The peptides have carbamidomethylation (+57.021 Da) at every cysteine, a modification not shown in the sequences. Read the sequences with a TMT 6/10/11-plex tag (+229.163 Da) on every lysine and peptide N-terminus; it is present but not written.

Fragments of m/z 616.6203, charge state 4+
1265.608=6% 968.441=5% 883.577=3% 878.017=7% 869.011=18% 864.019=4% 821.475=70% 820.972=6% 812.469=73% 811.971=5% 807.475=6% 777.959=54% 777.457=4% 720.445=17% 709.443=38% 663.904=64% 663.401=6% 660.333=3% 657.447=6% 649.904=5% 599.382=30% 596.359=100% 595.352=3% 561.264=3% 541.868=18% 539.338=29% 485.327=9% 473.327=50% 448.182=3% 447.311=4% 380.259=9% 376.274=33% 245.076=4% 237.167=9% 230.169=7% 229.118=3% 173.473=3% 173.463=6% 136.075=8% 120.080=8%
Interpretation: TAKPLIDEIDSILGYK, 99%
Chemical formula: C105[13C]12H194N21[15N]3O32 | Calculated mass: 2462.4605 Da | Mass error: -3.4 ppm | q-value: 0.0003 | Neutral mass: 2462.452 Da | Stretches of unproven order: T1-K3, P4-L5
Peak labels:
mz,ion
596.36,y3
812.47,b11-H2O++
821.48,b11++
663.90,b8++
777.96,b10++
709.44,y4
376.27,y1
599.38,b7++
539.34,y2
869.01,b12-H2O++
541.87,b6++
720.45,b9++
380.26,b3++
485.33,b5++
136.08,imm Y
230.17,whole tag
878.02,b12++
245.08,internal-DE
229.12,internal-ID

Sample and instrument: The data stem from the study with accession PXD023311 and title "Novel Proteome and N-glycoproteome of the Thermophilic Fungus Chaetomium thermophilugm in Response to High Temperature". The biological material was derived from Thermochaetoides thermophila. Cleavage enzyme: trypsin. Note that the data were acquired on Q Exactive Plus with HCD fragmentation.